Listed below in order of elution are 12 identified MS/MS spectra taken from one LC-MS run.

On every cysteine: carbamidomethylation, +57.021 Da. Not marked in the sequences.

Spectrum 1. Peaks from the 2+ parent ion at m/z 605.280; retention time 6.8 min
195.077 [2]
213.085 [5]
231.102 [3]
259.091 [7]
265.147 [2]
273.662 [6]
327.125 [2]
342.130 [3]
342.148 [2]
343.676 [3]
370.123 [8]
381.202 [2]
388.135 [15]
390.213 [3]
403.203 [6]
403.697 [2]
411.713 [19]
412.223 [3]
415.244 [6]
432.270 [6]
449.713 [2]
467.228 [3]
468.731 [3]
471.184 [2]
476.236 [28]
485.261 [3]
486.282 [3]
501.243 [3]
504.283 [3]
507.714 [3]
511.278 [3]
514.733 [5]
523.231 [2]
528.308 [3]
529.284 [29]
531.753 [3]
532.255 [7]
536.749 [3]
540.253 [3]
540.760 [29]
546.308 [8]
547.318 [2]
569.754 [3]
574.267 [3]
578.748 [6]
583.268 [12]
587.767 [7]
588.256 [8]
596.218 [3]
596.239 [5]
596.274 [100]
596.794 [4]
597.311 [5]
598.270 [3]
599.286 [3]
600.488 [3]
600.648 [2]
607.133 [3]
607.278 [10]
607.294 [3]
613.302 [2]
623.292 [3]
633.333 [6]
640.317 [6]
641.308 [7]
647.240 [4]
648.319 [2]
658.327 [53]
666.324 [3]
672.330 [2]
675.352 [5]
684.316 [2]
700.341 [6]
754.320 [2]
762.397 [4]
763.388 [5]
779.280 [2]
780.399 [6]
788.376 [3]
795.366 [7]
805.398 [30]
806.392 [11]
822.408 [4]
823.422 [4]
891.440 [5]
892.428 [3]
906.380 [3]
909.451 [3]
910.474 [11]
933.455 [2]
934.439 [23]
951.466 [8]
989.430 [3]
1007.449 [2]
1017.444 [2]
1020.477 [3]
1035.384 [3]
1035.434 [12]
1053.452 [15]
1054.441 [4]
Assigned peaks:
432.27,y3
546.31,y4
273.66,y4++
675.35,y5
822.41,y6
411.71,y6++
951.47,y7
476.24,y7++
540.76,y8++
259.09,b2
388.14,b3
1035.43,b8
415.24,y3-NH3
528.31,y4-H2O
529.28,y4-NH3
265.15,y4-NH3++
658.33,y5-NH3
805.40,y6-NH3
403.20,y6-NH3++
933.46,y7-H2O
934.44,y7-NH3
467.23,y7-H2O++
531.75,y8-H2O++
370.12,b3-H2O
1017.44,b8-H2O
596.27,p-H2O++
501.24,internal ENTR
Best hit: EEEFENTRR [confident, 99%]

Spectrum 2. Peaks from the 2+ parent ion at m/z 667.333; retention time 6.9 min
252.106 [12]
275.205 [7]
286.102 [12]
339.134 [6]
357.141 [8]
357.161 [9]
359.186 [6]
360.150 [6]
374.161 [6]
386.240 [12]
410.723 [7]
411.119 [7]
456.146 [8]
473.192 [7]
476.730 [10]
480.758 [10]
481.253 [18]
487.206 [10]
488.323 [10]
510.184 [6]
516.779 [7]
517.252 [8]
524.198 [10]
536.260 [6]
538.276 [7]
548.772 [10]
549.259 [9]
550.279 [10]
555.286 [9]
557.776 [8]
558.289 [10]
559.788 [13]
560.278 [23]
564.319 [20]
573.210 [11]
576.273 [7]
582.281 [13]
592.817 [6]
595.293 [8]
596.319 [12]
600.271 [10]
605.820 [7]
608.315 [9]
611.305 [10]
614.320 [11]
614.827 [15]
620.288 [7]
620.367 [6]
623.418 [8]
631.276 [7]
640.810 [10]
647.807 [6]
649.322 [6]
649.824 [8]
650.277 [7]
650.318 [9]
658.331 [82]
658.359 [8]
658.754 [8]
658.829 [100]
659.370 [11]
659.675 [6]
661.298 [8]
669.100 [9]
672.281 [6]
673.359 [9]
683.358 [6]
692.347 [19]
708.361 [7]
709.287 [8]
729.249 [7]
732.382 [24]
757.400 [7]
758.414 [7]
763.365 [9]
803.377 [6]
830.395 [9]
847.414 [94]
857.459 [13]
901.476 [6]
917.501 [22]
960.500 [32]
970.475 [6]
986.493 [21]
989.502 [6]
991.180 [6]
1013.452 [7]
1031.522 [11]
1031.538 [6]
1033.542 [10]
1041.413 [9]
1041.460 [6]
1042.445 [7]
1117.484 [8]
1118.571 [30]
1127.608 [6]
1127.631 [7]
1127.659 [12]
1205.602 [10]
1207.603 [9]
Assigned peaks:
275.21,y2
488.32,y4
732.38,y6
847.41,y7
960.50,y8
480.76,y8++
1031.54,y9
1118.57,y10
559.79,y10++
1205.60,y11
374.16,b4
830.40,y7-NH3
286.10,b3-NH3
357.14,b4-NH3
1041.46,b10-H2O
1042.45,b10-NH3
658.33,p-H2O++
658.83,p-NH3++
Best hit: QSSAIDDENVKK [confident, 99%]

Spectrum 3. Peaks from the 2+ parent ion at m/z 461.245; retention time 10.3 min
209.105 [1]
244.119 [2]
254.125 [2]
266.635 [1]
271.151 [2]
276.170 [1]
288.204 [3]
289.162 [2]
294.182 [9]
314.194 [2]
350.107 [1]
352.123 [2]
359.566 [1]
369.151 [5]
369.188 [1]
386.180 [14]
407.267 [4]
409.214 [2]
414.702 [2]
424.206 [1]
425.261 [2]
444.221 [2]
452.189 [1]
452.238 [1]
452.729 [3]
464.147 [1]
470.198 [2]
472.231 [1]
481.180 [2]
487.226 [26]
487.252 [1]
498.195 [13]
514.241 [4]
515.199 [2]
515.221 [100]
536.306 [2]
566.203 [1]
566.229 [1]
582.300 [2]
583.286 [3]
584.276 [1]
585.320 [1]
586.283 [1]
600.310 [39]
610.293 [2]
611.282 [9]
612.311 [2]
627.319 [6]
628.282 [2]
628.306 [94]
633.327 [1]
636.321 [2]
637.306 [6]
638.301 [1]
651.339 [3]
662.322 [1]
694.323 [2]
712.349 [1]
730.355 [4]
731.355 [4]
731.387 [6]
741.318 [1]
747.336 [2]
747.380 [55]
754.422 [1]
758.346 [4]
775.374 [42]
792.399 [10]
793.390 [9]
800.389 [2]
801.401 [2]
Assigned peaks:
294.18,y2
407.27,y3
536.31,y4
651.34,y5
271.15,b2
386.18,b3
515.22,b4
628.31,b5
775.37,b6
276.17,y2-H2O
633.33,y5-H2O
254.13,b2-NH3
369.15,b3-NH3
498.20,b4-NH3
610.29,b5-H2O
611.28,b5-NH3
758.35,b6-NH3
487.23,a4
600.31,a5
747.38,a6
452.24,p-H2O++
452.73,p-NH3++
Best hit: NRDELFK [confident, 99%]

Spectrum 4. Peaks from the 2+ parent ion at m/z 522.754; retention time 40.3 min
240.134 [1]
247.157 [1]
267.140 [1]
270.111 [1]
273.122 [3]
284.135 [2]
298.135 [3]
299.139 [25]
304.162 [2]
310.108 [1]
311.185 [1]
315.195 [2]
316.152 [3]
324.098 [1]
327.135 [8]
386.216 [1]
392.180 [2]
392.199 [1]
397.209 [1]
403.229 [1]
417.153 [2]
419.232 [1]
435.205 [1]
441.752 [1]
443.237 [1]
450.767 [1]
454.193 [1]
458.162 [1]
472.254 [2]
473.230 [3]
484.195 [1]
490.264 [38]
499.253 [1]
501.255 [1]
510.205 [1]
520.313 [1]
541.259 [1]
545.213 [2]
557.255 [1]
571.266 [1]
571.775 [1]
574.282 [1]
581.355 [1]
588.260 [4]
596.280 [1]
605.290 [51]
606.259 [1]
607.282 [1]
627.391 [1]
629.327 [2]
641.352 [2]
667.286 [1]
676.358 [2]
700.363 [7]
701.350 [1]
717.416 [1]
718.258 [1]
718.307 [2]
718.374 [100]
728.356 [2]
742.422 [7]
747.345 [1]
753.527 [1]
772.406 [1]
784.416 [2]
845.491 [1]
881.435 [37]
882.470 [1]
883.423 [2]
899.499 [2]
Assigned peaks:
403.23,y3
490.26,y4
605.29,y5
718.37,y6
881.44,y7
327.14,b2
273.12,y2-NH3
472.25,y4-H2O
473.23,y4-NH3
588.26,y5-NH3
700.36,y6-H2O
701.35,y6-NH3
299.14,a2
316.15,internal LDS
392.18,internal YLD
Best hit: YYLDSIDR [confident, 99%]

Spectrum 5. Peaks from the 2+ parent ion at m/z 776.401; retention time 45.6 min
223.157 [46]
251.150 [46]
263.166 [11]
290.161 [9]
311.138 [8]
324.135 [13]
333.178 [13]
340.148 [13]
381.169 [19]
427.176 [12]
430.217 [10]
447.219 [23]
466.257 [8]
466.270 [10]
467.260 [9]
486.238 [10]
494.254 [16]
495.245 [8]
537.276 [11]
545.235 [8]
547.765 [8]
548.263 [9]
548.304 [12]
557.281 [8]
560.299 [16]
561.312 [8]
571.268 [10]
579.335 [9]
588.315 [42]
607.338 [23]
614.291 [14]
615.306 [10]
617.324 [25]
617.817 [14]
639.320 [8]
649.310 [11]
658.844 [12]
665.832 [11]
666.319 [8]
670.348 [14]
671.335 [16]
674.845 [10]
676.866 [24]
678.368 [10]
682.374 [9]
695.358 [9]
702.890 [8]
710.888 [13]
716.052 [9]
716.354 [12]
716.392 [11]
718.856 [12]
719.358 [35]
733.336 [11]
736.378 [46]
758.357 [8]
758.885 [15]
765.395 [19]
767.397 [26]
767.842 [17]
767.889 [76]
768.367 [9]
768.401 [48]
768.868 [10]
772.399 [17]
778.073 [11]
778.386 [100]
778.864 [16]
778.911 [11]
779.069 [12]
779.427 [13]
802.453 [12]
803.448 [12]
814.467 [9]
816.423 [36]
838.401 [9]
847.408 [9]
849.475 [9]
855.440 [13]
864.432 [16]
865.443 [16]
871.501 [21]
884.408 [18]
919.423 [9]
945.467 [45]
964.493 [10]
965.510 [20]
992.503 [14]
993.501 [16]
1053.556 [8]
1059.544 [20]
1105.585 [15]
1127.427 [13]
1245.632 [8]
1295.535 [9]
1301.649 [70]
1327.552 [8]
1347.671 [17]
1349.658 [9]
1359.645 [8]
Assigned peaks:
333.18,y3
447.22,y4
560.30,y5
816.42,y7
945.47,y8
1301.65,y11
251.15,b2
494.25,b4
607.34,b5
736.38,b6
864.43,b7
992.50,b8
1105.59,b9
674.85,b11++
670.35,y6-H2O
671.34,y6-NH3
290.16,b3-H2O
847.41,b7-NH3
665.83,b11-H2O++
666.32,b11-NH3++
223.16,a2
466.26,a4
767.40,p-H2O++
767.89,p-NH3++
486.24,internal GWIE
993.50,b8 M+1
Best hit: HLGWIEQQLNEGK [confident, 99%]

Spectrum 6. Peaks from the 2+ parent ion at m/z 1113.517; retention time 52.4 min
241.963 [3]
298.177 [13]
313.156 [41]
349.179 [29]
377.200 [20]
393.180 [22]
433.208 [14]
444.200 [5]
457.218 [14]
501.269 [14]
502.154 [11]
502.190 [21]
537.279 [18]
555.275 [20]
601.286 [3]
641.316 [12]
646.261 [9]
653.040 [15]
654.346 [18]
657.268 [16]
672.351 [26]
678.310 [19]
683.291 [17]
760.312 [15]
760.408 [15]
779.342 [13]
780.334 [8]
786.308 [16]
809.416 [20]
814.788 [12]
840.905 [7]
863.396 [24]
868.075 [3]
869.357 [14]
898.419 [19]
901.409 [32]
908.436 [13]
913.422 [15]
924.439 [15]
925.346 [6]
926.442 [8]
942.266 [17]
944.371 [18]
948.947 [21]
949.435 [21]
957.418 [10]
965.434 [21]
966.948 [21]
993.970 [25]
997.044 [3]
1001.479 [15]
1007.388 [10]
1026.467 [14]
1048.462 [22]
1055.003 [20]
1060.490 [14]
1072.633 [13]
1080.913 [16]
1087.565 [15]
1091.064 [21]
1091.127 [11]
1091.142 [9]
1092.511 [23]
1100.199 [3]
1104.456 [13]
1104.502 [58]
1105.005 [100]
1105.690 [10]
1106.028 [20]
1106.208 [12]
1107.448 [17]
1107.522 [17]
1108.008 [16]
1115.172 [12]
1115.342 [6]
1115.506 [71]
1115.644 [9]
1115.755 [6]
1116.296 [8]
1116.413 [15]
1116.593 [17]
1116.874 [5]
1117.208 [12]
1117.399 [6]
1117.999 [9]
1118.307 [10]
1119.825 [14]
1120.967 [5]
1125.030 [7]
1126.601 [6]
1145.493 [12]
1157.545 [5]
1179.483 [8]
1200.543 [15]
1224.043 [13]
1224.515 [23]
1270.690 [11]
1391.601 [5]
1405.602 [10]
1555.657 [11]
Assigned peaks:
377.20,y3
641.32,y5
898.42,y7
1026.47,y8
913.42,y15++
948.95,y16++
672.35,b7
809.42,b8
924.44,b9
1200.54,b11
555.28,b6-H2O
654.35,b7-H2O
966.95,b17-H2O++
1104.50,p-H2O++
1105.01,p-NH3++
Best hit: ETVATAVHDFEQEQTYTEK [confident, 98%]

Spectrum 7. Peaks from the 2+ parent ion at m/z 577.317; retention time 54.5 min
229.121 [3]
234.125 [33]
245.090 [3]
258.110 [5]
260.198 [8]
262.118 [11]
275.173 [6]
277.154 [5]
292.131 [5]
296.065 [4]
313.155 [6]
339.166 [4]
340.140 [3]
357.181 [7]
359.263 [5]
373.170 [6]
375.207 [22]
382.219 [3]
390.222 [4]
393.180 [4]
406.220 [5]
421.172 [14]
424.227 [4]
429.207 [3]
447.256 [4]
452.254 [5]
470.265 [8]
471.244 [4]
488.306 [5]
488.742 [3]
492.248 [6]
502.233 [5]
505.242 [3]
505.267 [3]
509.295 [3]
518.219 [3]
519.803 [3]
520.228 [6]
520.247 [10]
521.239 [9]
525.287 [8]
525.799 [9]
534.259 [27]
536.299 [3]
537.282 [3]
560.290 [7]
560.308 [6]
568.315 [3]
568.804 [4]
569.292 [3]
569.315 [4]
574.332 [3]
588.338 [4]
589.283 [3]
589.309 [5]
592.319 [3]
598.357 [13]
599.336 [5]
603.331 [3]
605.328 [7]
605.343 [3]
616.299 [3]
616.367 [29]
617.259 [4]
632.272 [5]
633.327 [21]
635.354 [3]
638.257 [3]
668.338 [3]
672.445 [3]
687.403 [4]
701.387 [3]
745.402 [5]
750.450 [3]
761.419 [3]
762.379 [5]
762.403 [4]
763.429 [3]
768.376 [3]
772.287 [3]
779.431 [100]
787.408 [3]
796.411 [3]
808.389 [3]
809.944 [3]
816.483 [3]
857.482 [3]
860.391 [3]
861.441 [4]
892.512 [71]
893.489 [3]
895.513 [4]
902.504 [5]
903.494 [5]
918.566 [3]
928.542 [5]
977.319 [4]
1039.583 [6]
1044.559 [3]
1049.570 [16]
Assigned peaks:
260.20,y2
359.26,y3
488.31,y4
616.37,y5
779.43,y6
390.22,y6++
892.51,y7
1039.58,y8
262.12,b2
375.21,b3
598.36,y5-H2O
599.34,y5-NH3
761.42,y6-H2O
762.40,y6-NH3
245.09,b2-NH3
520.25,b4-H2O
521.24,b4-NH3
234.13,a2
568.32,p-H2O++
568.80,p-NH3++
258.11,internal QE
277.15,internal LY
292.13,internal YQ
421.17,internal YQE
470.27,internal QEVI
534.26,internal LYQE
Best hit: NFLYQEVIK [confident, 99%]

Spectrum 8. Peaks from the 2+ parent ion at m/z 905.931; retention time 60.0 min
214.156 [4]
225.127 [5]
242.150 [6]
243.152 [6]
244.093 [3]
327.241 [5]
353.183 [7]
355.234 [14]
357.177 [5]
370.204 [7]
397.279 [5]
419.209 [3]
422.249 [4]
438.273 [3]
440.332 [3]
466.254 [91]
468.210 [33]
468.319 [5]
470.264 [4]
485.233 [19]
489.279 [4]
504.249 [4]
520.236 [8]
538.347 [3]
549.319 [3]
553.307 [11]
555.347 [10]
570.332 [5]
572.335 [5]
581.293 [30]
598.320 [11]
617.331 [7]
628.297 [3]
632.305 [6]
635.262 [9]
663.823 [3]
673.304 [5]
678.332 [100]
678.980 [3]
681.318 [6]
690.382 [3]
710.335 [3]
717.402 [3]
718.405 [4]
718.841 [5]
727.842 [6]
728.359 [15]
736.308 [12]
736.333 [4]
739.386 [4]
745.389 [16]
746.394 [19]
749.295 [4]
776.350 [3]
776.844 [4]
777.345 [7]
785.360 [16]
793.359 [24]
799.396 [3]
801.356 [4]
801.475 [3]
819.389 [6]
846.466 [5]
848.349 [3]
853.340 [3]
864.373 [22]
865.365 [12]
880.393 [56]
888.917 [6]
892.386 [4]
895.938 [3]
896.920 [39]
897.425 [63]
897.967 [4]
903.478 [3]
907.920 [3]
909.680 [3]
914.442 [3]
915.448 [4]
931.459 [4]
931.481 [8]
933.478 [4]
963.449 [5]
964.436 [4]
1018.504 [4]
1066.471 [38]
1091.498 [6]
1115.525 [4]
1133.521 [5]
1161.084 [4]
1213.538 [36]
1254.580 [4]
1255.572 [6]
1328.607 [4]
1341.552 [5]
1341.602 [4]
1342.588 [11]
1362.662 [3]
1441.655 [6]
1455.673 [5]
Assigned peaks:
466.25,y4
678.33,y6
793.36,y7
880.39,y8
1066.47,y9
1213.54,y10
663.82,y11++
1441.66,y12
785.36,y13++
242.15,b2
370.20,b3
485.23,b4
598.32,b5
745.39,b6
931.46,b7
1018.50,b8
1133.52,b9
776.35,y13-H2O++
776.84,y13-NH3++
225.13,b2-NH3
353.18,b3-NH3
468.21,b4-NH3
581.29,b5-NH3
728.36,b6-NH3
914.44,b7-NH3
1115.53,b9-H2O
214.16,a2
903.48,a7
896.92,p-H2O++
897.43,p-NH3++
244.09,internal QD
357.18,internal IQD
470.26,internal IQDL
504.25,internal QDLF
777.35,y13-NH3++ M+1
Best hit: QIQDLFWSDPDPHGR [confident, 99%]
Probable second peptide in the scan: AGLILSYQVQTDSEER (2+, m/z 904.96): b4 355.23, b5 468.32, y4 520.24, b6 555.35, y5 635.26, y6 736.31, y7 864.37, y9 1091.50

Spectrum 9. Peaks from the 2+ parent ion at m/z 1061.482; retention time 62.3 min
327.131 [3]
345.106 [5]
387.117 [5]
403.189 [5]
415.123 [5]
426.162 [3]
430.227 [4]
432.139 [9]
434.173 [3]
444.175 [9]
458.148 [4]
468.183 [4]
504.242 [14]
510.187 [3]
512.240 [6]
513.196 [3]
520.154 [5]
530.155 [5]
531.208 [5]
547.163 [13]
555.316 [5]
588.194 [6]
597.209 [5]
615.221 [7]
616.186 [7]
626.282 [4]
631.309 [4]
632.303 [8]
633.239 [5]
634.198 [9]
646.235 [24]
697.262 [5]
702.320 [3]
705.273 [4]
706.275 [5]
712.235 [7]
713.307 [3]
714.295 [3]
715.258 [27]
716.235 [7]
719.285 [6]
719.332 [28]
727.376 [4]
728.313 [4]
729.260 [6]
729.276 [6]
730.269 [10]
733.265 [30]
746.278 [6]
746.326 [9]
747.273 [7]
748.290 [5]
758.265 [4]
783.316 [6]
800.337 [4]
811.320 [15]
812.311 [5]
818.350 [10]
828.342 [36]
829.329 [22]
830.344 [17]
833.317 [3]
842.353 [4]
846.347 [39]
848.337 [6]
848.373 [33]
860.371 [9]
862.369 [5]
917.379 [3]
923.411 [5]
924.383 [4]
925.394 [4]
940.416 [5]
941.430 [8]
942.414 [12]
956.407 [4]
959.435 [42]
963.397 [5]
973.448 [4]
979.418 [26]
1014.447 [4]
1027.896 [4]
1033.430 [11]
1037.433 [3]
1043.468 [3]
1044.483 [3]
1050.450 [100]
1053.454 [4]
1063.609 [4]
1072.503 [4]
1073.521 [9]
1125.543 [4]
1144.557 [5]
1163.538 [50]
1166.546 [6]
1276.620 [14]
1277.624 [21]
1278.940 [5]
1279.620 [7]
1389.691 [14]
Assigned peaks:
504.24,y4
632.30,y5
719.33,y6
848.37,y7
979.42,y8
1050.45,y9
1163.54,y10
1276.62,y11
1389.69,y12
444.18,b4
531.21,b5
646.24,b6
733.27,b7
846.35,b8
959.44,b9
1072.50,b10
1033.43,y9-NH3
426.16,b4-H2O
513.20,b5-H2O
715.26,b7-H2O
716.24,b7-NH3
828.34,b8-H2O
829.33,b8-NH3
941.43,b9-H2O
942.41,b9-NH3
1125.54,b11-H2O
705.27,a7
818.35,a8
345.11,internal NDD
432.14,internal NDDS
1277.62,y11 M+1
Best hit: VNDDSDSIIIAMESQNQDK [confident, 99%]

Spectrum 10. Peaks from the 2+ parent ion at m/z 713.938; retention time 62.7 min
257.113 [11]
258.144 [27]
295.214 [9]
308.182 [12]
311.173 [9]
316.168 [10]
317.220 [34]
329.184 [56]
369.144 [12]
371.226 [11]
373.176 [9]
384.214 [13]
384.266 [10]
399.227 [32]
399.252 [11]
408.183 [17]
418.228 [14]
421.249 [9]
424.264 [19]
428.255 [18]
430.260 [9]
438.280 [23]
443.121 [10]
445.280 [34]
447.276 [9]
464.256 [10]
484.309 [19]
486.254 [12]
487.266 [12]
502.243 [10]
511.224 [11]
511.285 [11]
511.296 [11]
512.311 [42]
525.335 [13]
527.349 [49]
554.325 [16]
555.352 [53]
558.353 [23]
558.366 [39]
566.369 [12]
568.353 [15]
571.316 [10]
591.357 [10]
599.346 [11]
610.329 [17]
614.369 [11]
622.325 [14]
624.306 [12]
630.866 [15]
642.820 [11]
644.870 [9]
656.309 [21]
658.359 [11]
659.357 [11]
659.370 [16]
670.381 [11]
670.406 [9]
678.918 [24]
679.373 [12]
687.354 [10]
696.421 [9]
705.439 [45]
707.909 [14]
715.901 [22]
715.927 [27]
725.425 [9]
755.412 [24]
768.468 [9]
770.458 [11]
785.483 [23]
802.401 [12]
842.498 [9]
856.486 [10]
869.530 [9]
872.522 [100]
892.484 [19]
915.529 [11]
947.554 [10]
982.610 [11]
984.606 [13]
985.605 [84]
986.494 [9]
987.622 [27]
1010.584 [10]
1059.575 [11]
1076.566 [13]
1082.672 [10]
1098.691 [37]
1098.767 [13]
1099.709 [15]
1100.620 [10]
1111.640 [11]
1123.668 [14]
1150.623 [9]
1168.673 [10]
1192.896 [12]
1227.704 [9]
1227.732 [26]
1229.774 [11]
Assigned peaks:
317.22,y3
445.28,y4
558.37,y5
785.48,y7
872.52,y8
985.61,y9
1098.69,y10
1227.73,y11
614.37,y11++
329.18,b3
555.35,b5
982.61,b9
428.26,y4-NH3
768.47,y7-NH3
484.31,y9-H2O++
311.17,b3-H2O
424.26,b4-H2O
Best hit: AKELLSQVLQGLK [confident, 99%]

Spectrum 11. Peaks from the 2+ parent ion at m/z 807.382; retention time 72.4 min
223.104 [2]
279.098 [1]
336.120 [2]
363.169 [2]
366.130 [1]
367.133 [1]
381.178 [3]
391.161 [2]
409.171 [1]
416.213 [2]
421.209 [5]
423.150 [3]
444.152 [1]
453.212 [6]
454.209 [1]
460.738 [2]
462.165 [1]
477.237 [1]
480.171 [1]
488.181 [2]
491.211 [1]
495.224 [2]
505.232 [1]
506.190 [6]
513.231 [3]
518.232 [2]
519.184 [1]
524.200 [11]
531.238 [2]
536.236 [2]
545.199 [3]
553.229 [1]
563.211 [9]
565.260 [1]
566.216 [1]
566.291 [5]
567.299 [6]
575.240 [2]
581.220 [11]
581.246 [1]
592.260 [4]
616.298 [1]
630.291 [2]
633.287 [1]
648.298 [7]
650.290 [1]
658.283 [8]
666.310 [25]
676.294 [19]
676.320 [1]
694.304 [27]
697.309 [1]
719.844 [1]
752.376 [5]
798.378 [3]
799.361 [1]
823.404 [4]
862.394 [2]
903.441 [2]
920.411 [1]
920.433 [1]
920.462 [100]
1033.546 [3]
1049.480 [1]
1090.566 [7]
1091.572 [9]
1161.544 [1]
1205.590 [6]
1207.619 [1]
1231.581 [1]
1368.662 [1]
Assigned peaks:
453.21,y3
566.29,y4
752.38,y5
823.40,y6
920.46,y7
460.74,y7++
1033.55,y8
1090.57,y9
1205.59,y10
1368.66,y11
409.17,b4
524.20,b5
581.22,b6
694.30,b7
862.39,b9
1161.54,b11
903.44,y7-NH3
676.32,y11-NH3++
719.84,y12-NH3++
391.16,b4-H2O
506.19,b5-H2O
563.21,b6-H2O
676.29,b7-H2O
381.18,a4
553.23,a6
666.31,a7
798.38,p-H2O++
279.10,internal YD
336.12,internal YDG
366.13,internal SYD
423.15,internal GSYD
1091.57,y9 M+1
Best hit: TGSYDGIPAWLYDR [confident, 99%]

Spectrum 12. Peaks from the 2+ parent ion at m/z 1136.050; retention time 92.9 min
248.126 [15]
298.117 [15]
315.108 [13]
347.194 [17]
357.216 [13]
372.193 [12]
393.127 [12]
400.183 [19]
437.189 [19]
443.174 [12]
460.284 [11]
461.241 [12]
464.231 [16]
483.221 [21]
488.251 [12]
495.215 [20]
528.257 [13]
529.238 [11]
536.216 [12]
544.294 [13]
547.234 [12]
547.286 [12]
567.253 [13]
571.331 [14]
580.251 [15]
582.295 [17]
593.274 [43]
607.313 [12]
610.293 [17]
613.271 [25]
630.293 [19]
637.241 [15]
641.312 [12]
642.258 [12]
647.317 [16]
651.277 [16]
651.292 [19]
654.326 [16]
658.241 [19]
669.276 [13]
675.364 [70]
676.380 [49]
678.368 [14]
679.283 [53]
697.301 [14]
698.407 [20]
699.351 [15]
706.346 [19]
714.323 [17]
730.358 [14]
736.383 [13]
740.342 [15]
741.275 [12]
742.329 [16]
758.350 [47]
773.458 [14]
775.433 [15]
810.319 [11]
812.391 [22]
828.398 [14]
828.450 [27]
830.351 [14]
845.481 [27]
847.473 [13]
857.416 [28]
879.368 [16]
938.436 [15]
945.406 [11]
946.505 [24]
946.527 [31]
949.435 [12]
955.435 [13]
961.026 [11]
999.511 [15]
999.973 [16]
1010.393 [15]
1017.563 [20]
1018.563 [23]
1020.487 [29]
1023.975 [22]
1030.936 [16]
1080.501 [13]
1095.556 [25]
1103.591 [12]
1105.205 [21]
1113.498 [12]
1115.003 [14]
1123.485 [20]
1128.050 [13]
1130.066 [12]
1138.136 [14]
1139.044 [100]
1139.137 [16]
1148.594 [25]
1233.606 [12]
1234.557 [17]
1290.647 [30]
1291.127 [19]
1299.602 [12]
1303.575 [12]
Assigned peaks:
347.19,y3
460.28,y4
675.36,y6
845.48,y8
946.53,y9
1017.56,y10
1148.59,y11
437.19,b3
679.28,b7
879.37,b9
1010.39,b10
1123.49,b11
828.45,y8-NH3
651.29,a7
1018.56,y10 M+1
Best hit: ICYGGGAAEMLMATAVSQLAEK [confident, 99%]

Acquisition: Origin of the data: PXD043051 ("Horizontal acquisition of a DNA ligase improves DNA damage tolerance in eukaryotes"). This sample is of Adineta vaga origin. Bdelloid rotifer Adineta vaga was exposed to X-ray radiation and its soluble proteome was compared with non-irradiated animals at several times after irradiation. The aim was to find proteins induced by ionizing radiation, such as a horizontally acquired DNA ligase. Sample conditions: material: whole animal soluble protein extract. The sample was digested using trypsin. The peptides were measured on timsTOF Pro.